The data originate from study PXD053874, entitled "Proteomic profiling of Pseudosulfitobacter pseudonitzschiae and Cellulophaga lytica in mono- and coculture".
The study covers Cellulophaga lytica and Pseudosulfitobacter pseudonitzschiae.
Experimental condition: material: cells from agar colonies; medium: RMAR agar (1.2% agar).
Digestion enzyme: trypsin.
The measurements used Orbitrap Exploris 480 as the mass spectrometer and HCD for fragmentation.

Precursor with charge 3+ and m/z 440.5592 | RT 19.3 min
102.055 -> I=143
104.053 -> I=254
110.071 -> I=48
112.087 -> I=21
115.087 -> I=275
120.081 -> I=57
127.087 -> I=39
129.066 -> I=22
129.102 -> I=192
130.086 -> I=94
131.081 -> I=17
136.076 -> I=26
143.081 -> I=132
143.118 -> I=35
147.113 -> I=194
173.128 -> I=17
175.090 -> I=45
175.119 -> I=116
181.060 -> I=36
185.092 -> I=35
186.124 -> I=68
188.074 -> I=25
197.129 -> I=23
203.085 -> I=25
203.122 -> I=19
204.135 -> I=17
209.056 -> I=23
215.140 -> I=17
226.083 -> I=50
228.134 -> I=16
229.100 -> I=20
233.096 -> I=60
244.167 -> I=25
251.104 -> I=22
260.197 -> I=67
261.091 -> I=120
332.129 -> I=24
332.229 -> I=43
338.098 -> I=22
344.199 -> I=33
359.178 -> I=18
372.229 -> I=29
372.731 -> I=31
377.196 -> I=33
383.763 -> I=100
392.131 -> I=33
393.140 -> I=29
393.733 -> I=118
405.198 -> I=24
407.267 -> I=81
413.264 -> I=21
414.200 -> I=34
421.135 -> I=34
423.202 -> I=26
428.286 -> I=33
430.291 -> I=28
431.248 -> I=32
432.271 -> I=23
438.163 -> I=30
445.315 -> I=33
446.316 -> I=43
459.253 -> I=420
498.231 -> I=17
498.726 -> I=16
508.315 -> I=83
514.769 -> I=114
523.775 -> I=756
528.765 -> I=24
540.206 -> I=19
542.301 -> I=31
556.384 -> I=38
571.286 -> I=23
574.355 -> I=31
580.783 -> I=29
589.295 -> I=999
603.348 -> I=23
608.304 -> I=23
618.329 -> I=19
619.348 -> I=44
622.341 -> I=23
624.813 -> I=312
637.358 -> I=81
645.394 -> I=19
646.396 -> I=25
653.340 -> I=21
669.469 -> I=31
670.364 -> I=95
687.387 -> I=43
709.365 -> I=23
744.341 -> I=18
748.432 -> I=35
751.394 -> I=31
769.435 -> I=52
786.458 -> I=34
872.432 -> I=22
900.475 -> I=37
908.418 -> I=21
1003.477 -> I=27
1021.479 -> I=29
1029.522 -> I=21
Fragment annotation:
| m/z | ion |
|---|---|
| 589.30 | y9++ |
| 523.78 | y8++ |
| 459.25 | y7++ |
| 624.81 | y10++ |
| 115.09 | a2 |
| 104.05 | Imm-M |
| 102.06 | Imm-E |
| 143.08 | b2 |
| 261.09 | internal ME |
| 393.73 | y6++ |
| 175.12 | y1 |
| 514.77 | y8-H2O++ |
| 670.36 | y5-NH3 |
| 233.10 | internal ME-CO |
| 769.44 | y6-NH3 |
| 175.09 | internal AM-CO |
| 687.39 | y5 |
| 900.48 | y7-NH3 |
| 786.46 | y6 |
| 344.20 | y5++ |
| 392.13 | internal MEM |
| 542.30 | y4-NH3 |
| 580.78 | y9-NH3++ |
| 430.29 | y3 |
| 203.09 | internal AM |
| 332.13 | internal AME |
| 112.09 | Imm-R-NH3 |
| 1029.52 | y8-NH3 |
| 413.26 | y3-NH3 |
| 228.13 | internal VQ |
Proposed peptides:
1. AAMEMVQEVRR 99%
Modified residues: none; Calculated mass: 1318.6486 Da; Precursor error: +5.4 ppm; Intensity explained: 62%; Source protein: Putative K(+)-stimulated pyrophosphate-energized sodium pump (hppA, F0RD80); Organism: Cellulophaga lytica; Neutral mass: 1318.656 Da